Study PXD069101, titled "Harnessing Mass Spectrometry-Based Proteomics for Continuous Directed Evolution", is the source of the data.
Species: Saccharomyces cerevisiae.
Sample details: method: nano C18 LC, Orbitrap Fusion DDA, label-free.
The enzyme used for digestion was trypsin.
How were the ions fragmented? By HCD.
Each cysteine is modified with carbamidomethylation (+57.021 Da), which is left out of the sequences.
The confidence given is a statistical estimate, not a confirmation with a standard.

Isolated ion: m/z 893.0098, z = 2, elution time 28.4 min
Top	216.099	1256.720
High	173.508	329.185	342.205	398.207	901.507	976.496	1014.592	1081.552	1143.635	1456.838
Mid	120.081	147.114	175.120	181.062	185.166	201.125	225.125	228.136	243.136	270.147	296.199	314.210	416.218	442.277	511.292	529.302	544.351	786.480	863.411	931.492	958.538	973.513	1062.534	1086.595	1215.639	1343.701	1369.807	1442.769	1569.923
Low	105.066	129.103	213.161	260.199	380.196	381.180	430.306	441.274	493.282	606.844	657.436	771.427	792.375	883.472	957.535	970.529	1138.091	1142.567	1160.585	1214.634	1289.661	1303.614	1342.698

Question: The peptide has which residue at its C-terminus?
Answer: Lysine, i.e. K.

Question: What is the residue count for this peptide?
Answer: It contains 16 residues.

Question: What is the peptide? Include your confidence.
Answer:
1. SQLSIIEIDELNGILK - 99%

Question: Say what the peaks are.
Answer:
147.114 → y1
260.199 → y2
430.306 → y4
544.351 → y5
657.436 → y6
786.480 → y7
901.507 → y8
1014.592 → y9
1143.635 → y10
1256.720 → y11
1369.807 → y12
1456.838 → y13
1569.923 → y14
216.099 → b2
329.185 → b3
416.218 → b4
529.302 → b5
771.427 → b7
129.103 → y1-H2O
398.207 → b4-H2O
511.292 → b5-H2O
201.125 → int(LS)
225.125 → int(IE-H2O)
228.136 → int(LN)
243.136 → int(IE)
296.199 → int(LSI-H2O)
314.210 → int(LSI)

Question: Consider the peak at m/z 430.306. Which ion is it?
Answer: For m/z 430.306, the assignment is y4: the last 4 residues (GILK), charge 1+.

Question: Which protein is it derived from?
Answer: Phosphoadenosine phosphosulfate reductase (MET16, P18408), residues 168 to 183.

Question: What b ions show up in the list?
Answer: b2, b3, b4, b5 and b7.

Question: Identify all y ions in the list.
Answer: y1, y2, y4, y5, y6, y7, y8, y9, y10, y11, y12, y13 and y14.